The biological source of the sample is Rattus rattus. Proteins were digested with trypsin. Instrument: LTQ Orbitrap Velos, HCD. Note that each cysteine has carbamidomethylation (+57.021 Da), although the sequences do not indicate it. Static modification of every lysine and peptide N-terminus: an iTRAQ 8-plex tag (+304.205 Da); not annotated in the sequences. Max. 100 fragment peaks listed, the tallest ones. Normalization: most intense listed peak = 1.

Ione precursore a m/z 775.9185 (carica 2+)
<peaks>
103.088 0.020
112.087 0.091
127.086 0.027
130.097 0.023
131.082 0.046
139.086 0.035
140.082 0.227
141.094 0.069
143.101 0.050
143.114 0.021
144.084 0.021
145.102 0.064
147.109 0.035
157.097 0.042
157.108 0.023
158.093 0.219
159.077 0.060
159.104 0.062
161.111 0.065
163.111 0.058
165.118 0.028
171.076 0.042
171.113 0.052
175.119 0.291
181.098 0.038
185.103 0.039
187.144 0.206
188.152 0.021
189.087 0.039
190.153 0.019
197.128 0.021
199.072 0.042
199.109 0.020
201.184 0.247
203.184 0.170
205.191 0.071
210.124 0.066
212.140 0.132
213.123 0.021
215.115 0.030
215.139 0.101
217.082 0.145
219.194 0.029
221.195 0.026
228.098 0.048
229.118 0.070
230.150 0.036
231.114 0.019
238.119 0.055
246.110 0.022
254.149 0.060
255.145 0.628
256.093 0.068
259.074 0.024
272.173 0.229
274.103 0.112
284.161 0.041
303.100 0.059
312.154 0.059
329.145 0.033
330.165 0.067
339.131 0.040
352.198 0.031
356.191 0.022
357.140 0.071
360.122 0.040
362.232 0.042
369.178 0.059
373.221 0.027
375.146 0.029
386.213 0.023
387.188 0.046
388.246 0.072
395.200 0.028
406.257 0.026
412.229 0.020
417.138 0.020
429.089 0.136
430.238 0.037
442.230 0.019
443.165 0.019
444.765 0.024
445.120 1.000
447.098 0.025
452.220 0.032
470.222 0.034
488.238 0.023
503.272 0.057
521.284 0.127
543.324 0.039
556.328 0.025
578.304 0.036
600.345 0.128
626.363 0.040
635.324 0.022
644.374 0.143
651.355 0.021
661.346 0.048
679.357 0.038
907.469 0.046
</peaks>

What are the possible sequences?
TDGTLDTLGTPR (0.99)

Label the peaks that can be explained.
112.087 [imm(R-NH3)] | 157.108 [y1-H2O] | 158.093 [y1-NH3] | 175.119 [y1] | 255.145 [y2-NH3] | 256.093 [internal-DGT-H2O] | 272.173 [y2] | 274.103 [internal-DGT] | 312.154 [internal-TLD-H2O] | 330.165 [internal-TLD] | 356.191 [y3-NH3] | 373.221 [y3] | 387.188 [internal-DGTL] | 406.257 [b1] | 412.229 [y4-H2O] | 430.238 [y4] | 503.272 [b2-H2O] | 521.284 [b2] | 543.324 [y5] | 578.304 [b3] | 626.363 [y6-H2O] | 644.374 [y6] | 651.355 [a4] | 661.346 [b4-H2O] | 679.357 [b4] | 907.469 [b6]

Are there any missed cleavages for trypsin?
No site was missed.

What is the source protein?
Aftiphilin (Aftph, A0A8I5ZX25, Rattus norvegicus), residues 605 to 616; number of other genes with the same peptide: 2.

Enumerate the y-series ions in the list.
y1, y2, y3, y4, y5 and y6.

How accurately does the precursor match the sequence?
Theoretical m/z = 775.9200, thus error = -1.9 ppm.